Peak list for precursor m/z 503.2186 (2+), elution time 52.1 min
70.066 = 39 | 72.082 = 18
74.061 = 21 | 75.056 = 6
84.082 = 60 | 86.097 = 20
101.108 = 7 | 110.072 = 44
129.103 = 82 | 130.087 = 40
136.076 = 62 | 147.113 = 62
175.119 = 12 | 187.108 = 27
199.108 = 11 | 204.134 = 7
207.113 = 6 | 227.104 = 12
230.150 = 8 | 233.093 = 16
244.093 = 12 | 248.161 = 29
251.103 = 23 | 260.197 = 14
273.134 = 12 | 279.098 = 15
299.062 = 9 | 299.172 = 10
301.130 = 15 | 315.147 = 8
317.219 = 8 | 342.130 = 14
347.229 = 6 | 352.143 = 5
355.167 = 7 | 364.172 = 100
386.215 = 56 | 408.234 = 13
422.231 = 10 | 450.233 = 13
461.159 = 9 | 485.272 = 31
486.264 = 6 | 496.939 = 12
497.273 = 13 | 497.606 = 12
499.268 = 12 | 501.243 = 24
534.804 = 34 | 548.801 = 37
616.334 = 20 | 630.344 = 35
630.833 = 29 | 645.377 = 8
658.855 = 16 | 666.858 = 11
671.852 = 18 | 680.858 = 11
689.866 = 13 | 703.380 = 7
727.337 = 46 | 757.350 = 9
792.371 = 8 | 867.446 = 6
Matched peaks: 175.119 y1, 386.215 y3, 501.243 y4, 727.337 y6, 364.172 y6^2, 279.098 b2, 355.167 y6-H2O^2, 251.103 a2, 342.130 int DPE, 70.066 imm P, 136.076 imm Y
Putative peptide: YDPEDPNR
Probability correct: 90%
Not ruled out: none
Modified residues: none
Elemental formula: C42H60N12O17
Mass error: +2.7 ppm
Intensity explained: 29%
Bonds covered: 4 of 7
Species: Saccharomyces cerevisiae
Neutral mass: 1004.423 Da
Order not fixed by the main ion series: Y1-D2, P3-E4, P6-N7

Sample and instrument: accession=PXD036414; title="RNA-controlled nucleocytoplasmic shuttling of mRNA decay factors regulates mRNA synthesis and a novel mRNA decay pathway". Sample: Saccharomyces cerevisiae. Sample details: treatment: anti-FLAG pull-down (bait Xrn1-FLAG); extract: SDS-PAGE in-gel tryptic digest. Protease for the digest: trypsin. The fragmentation method was HCD, and the measurements were made on Q Exactive.